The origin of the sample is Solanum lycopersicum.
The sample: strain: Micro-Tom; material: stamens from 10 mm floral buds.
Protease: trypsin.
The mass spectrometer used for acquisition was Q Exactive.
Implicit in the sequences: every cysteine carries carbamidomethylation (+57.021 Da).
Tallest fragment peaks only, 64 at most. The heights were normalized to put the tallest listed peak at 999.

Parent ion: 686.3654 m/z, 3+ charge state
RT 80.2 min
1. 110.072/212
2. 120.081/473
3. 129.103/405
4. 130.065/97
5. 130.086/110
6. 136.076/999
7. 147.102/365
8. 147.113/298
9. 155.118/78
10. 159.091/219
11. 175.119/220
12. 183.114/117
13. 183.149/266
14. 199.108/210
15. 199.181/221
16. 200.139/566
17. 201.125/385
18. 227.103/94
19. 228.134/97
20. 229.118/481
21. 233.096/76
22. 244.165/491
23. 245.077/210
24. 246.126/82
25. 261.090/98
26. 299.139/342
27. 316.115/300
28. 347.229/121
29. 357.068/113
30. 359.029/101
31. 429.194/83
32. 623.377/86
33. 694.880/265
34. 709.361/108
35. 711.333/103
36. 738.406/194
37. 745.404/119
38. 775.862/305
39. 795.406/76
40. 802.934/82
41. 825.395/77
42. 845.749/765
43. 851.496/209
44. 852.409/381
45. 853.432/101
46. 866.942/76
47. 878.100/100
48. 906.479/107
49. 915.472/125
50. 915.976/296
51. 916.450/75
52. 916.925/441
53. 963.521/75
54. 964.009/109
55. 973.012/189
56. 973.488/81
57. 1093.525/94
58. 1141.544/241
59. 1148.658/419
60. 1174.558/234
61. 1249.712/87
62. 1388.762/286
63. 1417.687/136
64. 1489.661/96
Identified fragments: y1 147.113; y3 347.229; y5 623.377; y6 738.406; y7 851.496; y10 1148.658; y11 1249.712; b2 229.118; b4 429.194; y1-18 129.103; y1-17 130.086; y16-17(2+) 906.479; a2 201.125; int(DEA) 316.115; immonium H 110.072; immonium Y 136.076
Assignment: IDEAIEHTPTVIDLYSIK [almost certain, 99%]
Modified residues: none; Formula: C93H149N21O31; Mass error: +0.7 ppm; Matched intensity: 32%; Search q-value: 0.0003; Source protein: BRCT domain-containing protein (A0A3Q7GZN2); Position in protein: 857-874; Measured neutral mass: 2056.074 Da; Order taken from the database: I1-D2, E3-A4, I5-H7, P9-V11, L14-Y15, S16-I17